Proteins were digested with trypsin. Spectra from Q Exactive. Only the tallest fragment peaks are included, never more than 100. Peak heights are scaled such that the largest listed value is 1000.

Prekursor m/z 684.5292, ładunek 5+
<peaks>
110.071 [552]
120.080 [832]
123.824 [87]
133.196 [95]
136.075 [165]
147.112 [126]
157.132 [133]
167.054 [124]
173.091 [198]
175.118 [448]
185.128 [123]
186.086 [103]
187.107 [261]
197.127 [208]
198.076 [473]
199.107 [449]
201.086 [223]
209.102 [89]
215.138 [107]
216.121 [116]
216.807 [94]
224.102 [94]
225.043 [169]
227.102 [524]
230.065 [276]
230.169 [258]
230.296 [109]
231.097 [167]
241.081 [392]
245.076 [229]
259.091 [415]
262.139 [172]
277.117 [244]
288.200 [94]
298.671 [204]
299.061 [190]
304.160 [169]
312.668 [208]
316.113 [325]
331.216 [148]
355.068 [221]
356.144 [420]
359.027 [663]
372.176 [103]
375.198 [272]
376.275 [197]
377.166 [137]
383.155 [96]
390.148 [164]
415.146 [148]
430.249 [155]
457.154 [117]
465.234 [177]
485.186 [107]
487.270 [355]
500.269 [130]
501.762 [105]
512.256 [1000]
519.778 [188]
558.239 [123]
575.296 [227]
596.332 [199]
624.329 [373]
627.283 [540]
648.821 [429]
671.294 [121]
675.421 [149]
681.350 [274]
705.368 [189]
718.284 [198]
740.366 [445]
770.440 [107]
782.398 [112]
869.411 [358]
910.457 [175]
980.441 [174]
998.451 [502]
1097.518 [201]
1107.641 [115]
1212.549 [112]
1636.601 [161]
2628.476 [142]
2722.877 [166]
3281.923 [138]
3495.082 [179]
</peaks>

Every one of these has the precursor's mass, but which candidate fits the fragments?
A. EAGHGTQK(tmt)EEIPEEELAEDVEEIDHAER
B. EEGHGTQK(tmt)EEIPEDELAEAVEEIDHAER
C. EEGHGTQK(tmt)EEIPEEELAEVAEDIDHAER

Candidate A. Count of matched b and y ions: 15 for A, 11 for B and 9 for C.

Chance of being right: 0.99
Interpreted peaks:
H immonium 110.071
a2 173.091
y1 175.118
b2 201.086
cleaved tag 230.169
y2 304.160
internal AED 316.113
internal PEE 356.144
internal EEI 372.176
y3 375.198
internal PEEE 485.186
y4 512.256
b8++ 519.778
b9-H2O++ 575.296
y5 627.283
b10++ 648.821
y11++ 671.294
b11++ 705.368
y6 740.366
y7 869.411
y8-H2O 980.441
y8 998.451
y9 1097.518
y10 1212.549